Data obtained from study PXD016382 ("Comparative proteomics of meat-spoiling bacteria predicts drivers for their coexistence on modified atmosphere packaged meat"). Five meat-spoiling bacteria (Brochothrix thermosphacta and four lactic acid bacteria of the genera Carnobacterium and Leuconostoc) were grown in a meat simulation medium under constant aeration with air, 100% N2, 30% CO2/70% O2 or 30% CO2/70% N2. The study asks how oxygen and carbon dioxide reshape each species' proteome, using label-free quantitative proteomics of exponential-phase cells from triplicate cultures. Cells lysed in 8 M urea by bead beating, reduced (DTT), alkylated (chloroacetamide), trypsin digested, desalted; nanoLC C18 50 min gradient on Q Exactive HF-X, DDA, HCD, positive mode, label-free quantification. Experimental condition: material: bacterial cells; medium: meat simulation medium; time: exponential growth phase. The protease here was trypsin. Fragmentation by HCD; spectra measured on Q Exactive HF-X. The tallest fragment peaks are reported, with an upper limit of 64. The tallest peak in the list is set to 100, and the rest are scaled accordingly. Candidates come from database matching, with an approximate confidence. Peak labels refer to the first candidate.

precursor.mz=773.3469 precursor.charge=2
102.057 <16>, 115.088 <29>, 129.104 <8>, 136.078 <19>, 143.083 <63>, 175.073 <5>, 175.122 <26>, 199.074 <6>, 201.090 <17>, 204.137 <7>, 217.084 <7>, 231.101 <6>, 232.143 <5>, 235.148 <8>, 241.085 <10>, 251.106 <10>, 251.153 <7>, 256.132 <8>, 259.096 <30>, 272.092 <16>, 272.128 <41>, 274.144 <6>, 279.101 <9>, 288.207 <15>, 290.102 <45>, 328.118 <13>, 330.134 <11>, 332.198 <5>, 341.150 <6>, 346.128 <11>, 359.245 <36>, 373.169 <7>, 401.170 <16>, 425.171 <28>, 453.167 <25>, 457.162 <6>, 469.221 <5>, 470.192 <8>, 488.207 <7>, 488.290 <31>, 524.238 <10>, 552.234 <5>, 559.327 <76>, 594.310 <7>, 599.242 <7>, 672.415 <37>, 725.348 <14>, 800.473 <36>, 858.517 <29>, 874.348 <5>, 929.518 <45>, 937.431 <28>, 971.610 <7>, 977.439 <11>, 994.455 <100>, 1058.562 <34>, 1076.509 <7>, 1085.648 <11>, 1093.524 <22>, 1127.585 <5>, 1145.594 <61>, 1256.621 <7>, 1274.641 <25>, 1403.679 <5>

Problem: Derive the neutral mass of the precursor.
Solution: With 1.00728 as the proton mass, (m/z − 1.00728) × 2 = 1544.679 Da.

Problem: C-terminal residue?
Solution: R, that is, arginine.

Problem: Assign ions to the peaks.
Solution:
- y9, 994.46
- b3, 290.10
- a4, 425.17
- y8, 937.43
- y1, 175.12
- b4, 453.17
- y10, 1093.52
- imm. Y, 136.08
- b3-H2O, 272.09
- y6, 725.35
- a5, 524.24
- y5, 594.31
- b2, 175.07
- b5, 552.23
- y8(2+), 469.22
- y2, 232.14

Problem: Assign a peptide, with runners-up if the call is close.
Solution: SSDYVGPDMTNFGR (99%)
Further peaks fit a co-eluting peptide: AAEESEEQIAEALR, charge 2, m/z 773.39; its peaks: b2 143.08, b3 272.13, y2 288.21, y3 359.25, b4 401.17, b5 488.21, y4 488.29, y5 559.33, y6 672.42, y7 800.47, b8 874.35, y8 929.52, y9 1058.56, y10 1145.59, y11 1274.64, y12 1403.68